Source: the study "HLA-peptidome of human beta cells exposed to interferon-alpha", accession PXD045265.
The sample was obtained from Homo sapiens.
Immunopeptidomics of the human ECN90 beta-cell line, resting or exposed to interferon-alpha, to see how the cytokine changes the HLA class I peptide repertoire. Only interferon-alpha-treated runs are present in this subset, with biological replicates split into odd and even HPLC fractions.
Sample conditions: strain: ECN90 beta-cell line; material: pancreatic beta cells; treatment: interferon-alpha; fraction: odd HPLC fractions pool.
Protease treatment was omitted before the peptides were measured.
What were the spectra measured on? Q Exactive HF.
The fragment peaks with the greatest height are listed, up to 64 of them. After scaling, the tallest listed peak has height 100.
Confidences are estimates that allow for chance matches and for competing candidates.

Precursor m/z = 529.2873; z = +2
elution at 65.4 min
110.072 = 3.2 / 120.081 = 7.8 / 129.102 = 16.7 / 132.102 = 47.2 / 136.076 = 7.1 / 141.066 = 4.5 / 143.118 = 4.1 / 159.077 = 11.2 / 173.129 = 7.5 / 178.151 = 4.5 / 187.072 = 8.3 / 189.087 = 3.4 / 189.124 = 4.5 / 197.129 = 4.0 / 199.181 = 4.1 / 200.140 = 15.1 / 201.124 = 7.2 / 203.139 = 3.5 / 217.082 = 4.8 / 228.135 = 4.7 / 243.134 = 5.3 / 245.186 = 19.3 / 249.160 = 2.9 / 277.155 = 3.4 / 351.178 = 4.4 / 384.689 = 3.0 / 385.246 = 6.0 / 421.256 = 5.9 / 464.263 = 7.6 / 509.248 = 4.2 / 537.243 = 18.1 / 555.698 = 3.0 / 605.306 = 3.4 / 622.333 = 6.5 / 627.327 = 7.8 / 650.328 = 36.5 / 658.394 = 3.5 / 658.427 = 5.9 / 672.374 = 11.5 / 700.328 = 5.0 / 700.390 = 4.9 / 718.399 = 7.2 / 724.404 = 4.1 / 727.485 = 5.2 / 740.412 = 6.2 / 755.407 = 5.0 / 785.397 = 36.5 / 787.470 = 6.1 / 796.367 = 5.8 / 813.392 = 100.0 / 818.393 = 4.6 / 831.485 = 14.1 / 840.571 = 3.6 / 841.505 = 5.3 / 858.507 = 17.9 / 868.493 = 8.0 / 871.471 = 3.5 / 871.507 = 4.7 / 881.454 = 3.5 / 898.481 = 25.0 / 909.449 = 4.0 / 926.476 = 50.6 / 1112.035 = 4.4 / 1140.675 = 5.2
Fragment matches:
132.102 → y1 +I
245.186 → y2 +L
658.394 → y5 +HIY
871.507 → y7 +NV
187.072 → b2 +GE
537.243 → b5 +NVH
650.328 → b6 +I
813.392 → b7 +Y
926.476 → b8 +L
796.367 → b7-NH3
909.449 → b8-NH3
159.077 → a2
509.248 → a5
622.333 → a6
785.397 → a7
898.481 → a8
249.160 → int. IY-CO
277.155 → int. IY
351.178 → int. NVH
464.263 → int. NVHI
110.072 → immonium H
136.076 → immonium Y
Putative IDs:
- GENVHIYLI (very strong, 99%)
Modified residues: none; Theoretical neutral mass: 1056.5604 Da; Intensity explained: 61%; Backbone bonds with an ion: 6 of 8; Protein match: Kelch repeat and BTB domain-containing protein 4 (KBTBD4, Q9NVX7); Protein positions: 251-259